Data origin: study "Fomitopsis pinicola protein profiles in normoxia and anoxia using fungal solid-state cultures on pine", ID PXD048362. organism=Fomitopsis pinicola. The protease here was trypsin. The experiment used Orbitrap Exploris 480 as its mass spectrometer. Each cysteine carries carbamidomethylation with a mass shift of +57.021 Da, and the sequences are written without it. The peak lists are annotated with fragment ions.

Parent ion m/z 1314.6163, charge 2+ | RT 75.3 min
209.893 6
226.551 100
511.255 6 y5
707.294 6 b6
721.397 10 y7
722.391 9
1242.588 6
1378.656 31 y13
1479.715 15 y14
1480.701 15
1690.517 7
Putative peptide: EVYEGEVTELTPTESENPLSGYGK
Estimated confidence: uncertain
Competing matches: none close
Neutral mass: 2627.218 Da